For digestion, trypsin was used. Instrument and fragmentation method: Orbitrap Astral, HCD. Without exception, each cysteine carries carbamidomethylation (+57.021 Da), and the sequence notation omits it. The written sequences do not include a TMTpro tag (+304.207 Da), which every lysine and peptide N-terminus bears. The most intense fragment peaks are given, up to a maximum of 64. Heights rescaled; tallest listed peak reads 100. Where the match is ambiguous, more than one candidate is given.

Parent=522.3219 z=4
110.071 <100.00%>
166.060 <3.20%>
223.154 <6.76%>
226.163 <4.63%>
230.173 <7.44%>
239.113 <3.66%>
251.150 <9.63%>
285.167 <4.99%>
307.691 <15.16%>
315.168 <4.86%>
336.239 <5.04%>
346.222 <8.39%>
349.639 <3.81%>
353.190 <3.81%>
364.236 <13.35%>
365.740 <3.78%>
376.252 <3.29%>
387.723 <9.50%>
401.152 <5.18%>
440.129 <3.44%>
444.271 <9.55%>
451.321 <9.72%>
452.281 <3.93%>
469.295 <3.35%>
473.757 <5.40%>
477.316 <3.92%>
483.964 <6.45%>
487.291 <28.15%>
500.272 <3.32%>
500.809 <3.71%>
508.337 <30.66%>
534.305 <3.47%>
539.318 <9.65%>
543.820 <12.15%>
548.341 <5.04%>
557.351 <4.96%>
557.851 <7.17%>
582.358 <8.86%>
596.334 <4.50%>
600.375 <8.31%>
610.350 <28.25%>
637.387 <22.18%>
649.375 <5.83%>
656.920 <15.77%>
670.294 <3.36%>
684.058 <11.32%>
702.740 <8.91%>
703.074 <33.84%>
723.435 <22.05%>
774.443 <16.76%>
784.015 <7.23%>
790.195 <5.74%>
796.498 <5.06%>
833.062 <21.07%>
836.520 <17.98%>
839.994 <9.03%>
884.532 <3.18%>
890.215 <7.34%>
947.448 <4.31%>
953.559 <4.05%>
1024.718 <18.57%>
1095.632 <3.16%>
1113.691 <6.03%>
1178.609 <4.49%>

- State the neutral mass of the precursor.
  Evaluating 4 × (m/z − 1.00728) gives 2085.258 Da.

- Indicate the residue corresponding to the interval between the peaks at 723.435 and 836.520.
  Here the gap is 113.085, a match for leucine or isoleucine (L/I) with its residue mass of 113.084.

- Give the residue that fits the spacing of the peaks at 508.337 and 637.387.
  Between the peaks lies a gap of 129.050, matching glutamate (E), for which the residue mass is 129.043.

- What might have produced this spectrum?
  AYALLHLLLHEGK
Probability: 99%

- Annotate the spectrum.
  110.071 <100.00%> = imm. H
166.060 <3.20%> = n/a
223.154 <6.76%> = LH-CO internal
226.163 <4.63%> = y1++
230.173 <7.44%> = n/a
239.113 <3.66%> = n/a
251.150 <9.63%> = LH internal
285.167 <4.99%> = n/a
307.691 <15.16%> = n/a
315.168 <4.86%> = n/a
336.239 <5.04%> = n/a
346.222 <8.39%> = n/a
349.639 <3.81%> = n/a
353.190 <3.81%> = n/a
364.236 <13.35%> = LLH internal
365.740 <3.78%> = n/a
376.252 <3.29%> = b1
387.723 <9.50%> = y4++
401.152 <5.18%> = n/a
440.129 <3.44%> = n/a
444.271 <9.55%> = y5++
451.321 <9.72%> = y1
452.281 <3.93%> = n/a
469.295 <3.35%> = n/a
473.757 <5.40%> = n/a
477.316 <3.92%> = LLHL internal
483.964 <6.45%> = b10+++
487.291 <28.15%> = b6++
500.272 <3.32%> = n/a
500.809 <3.71%> = y6++
508.337 <30.66%> = y2
534.305 <3.47%> = n/a
539.318 <9.65%> = b2
543.820 <12.15%> = n/a
548.341 <5.04%> = y7-H2O++
557.351 <4.96%> = y7++
557.851 <7.17%> = n/a
582.358 <8.86%> = a3
596.334 <4.50%> = n/a
600.375 <8.31%> = b8++
610.350 <28.25%> = b3
637.387 <22.18%> = y3
649.375 <5.83%> = n/a
656.920 <15.77%> = b9++
670.294 <3.36%> = n/a
684.058 <11.32%> = n/a
702.740 <8.91%> = n/a
703.074 <33.84%> = n/a
723.435 <22.05%> = b4
774.443 <16.76%> = y4
784.015 <7.23%> = n/a
790.195 <5.74%> = n/a
796.498 <5.06%> = n/a
833.062 <21.07%> = n/a
836.520 <17.98%> = b5
839.994 <9.03%> = n/a
884.532 <3.18%> = n/a
890.215 <7.34%> = n/a
947.448 <4.31%> = n/a
953.559 <4.05%> = n/a
1024.718 <18.57%> = n/a
1095.632 <3.16%> = n/a
1113.691 <6.03%> = y7
1178.609 <4.49%> = n/a

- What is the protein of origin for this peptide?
  Complement C4-A (C4A, P0C0L4), residues 1266 to 1278 (other genes whose proteins hold it: 1).

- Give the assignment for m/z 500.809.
  m/z: 500.809 | Ion: y6++ | Description: the last 6 residues (LLHEGK), charge 2+

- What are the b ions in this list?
  b1, b2, b3, b4, b5, b6, b8, b9 and b10.

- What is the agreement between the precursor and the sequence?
  The calculated m/z comes out at 522.3222, for an error of -0.5 ppm.